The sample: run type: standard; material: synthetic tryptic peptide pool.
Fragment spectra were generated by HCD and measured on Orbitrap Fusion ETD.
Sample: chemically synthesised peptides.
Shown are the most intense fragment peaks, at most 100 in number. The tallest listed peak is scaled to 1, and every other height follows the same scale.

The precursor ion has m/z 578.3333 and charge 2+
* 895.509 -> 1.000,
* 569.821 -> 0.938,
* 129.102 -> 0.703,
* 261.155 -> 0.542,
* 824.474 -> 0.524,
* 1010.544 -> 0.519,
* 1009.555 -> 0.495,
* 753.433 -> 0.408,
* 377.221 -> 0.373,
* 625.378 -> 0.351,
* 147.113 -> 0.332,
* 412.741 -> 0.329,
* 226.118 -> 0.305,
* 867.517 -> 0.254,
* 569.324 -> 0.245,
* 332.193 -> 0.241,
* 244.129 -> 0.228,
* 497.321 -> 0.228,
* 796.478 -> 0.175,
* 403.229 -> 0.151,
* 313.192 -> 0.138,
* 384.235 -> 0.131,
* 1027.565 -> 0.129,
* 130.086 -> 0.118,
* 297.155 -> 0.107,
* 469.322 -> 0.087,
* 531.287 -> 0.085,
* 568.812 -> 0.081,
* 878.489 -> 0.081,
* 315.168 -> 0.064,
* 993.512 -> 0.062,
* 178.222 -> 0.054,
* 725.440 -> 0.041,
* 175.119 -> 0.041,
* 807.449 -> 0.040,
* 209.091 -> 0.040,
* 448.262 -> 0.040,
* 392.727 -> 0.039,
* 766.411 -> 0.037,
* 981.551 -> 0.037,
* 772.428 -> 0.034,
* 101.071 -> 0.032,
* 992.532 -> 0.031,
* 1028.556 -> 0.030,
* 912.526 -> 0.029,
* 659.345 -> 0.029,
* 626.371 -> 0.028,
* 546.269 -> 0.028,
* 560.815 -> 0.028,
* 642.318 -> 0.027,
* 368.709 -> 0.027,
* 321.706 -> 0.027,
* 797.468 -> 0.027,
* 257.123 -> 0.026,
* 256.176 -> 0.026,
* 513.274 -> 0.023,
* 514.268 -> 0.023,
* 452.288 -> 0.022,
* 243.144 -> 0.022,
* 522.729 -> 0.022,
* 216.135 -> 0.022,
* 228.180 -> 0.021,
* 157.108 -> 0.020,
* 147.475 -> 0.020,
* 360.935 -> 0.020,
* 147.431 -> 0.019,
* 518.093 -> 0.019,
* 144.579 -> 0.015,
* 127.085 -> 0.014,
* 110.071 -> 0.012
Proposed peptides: {"RVQIQQAANK": "very strong"}
PTMs: none
Formula: C48H86N18O15
Monoisotopic mass: 1154.6520 Da
Share of listed intensity explained: 88%
Bonds covered: 8 of 9
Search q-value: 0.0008
Order not shown by the fragments: R1-V2
Peak identities:
mz,ion
147.113,y1
261.155,y2
332.193,y3
403.229,y4
531.287,y5
659.345,y6
772.428,y7
256.176,b2
384.235,b3
497.321,b4
625.378,b5
313.192,b5(2+)
753.433,b6
377.221,b6(2+)
824.474,b7
412.741,b7(2+)
895.509,b8
448.262,b8(2+)
1009.555,b9
129.102,y1-H2O
130.086,y1-NH3
243.144,y2-H2O
244.129,y2-NH3
315.168,y3-NH3
642.318,y6-NH3
368.709,b6-NH3(2+)
807.449,b7-NH3
878.489,b8-NH3
992.532,b9-NH3
228.180,a2
469.322,a4
725.440,a6
796.478,a7
867.517,a8
981.551,a9
569.324,parent-H2O(2+)
569.821,parent-NH3(2+)
257.123,internal QQ
101.071,imm. Q
626.371,b5 M+1
797.468,a7 M+1
1010.544,b9 M+1